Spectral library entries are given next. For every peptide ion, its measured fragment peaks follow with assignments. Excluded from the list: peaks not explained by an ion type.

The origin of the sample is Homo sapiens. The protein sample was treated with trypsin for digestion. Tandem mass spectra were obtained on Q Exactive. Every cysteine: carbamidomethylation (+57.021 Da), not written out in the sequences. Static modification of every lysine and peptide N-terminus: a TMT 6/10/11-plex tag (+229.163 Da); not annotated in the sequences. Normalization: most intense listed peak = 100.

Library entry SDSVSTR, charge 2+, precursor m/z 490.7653
112.087 [25.5] <imm R-NH3>
158.092 [50.8] <y1-NH3>
159.112 [10.5] <int(SV-CO)>
175.119 [100.0] <y1>
187.108 [9.0] <int(SV)>
189.087 [12.8] <int(ST)>
203.066 [7.3] <int(DS)>
230.170 [65.8] <cleaved tag>
259.140 [22.1] <y2-NH3>
276.167 [11.0] <y2>
317.202 [10.0] <b1>
346.172 [17.5] <y3-NH3>
363.199 [14.9] <y3>
432.229 [87.8] <b2>
501.251 [9.1] <b3-H2O>
519.261 [86.9] <b3>
531.289 [11.5] <y5-H2O>
549.299 [85.8] <y5>
590.334 [31.7] <a4>
618.328 [32.9] <b4>
677.367 [9.1] <a5>
687.351 [18.1] <b5-H2O>
705.362 [20.1] <b5>
Confidence in the match: 99%

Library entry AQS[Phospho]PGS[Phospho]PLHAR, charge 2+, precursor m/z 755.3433
110.071 [72.7] <imm H>
112.087 [14.4] <imm R-NH3>
158.092 [10.5] <y1-NH3>
175.119 [51.2] <y1>
209.103 [19.3] <int(HA)>
230.170 [100.0] <cleaved tag>
246.155 [22.5] <y2>
273.212 [33.7] <a1>
301.207 [51.6] <b1>
366.188 [17.0] <y3-NH3>
383.214 [16.5] <y3>
401.269 [14.7] <a2>
429.265 [31.2] <b2>
498.286 [82.1] <b3-H3PO4>
576.323 [9.5] <y5-NH3>
593.351 [70.5] <y5>
652.363 [7.4] <b5-H3PO4>
662.372 [9.2] <y6-H3PO4>
816.445 [46.4] <y8-H3PO4>
Confidence in the match: 99%